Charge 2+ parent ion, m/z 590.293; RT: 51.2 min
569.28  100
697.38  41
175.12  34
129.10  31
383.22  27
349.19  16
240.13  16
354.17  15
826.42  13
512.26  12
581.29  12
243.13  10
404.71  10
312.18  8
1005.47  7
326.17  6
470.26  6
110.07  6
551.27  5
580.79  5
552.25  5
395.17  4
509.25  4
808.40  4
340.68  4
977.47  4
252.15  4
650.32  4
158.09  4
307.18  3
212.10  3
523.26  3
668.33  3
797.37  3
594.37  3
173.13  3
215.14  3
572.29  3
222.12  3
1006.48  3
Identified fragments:
ion	m/z
y1 +R	175.12
y2 +H	312.18
y3 +A	383.22
y4 +E	512.26
y5 +G	569.28
y6 +K	697.38
y6^2+	349.19
y7 +E	826.42
y8^2+ +L	470.26
b3 +[-17.0265]-QEL	354.17
b6 +EKG	668.33
b7 +E	797.37
b9 +AH	1005.47
y1-NH3	158.09
y5-H2O	551.27
y5-NH3	552.25
y6-NH3^2+	340.68
y7-H2O^2+	404.71
b6-H2O	650.32
a3	326.17
a9	977.47
precursor-H2O^2+	581.29
int(EL-CO)	215.14
int(EL)	243.13
int(GEAH)	395.17
imm H	110.07
ID: [-17.0265]-QELEKGEAHR
Match confidence: 0.99
Not ruled out: none
Mods: cyclisation to pyroglutamate on the N-terminus
Formula: C49H78N16O18
Calculated mass: 1178.5680 Da
Bond coverage: 8 of 9
Protein: Inhibitory synaptic factor 2A (INSYN2A, Q6ZSG2)
Location: 384-393
Taxon: Homo sapiens
Neutral mass: 1178.571 Da
Order not shown by the fragments: Q1-E2

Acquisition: The sample under study is from Homo sapiens. The spectra were recorded with HCD fragmentation.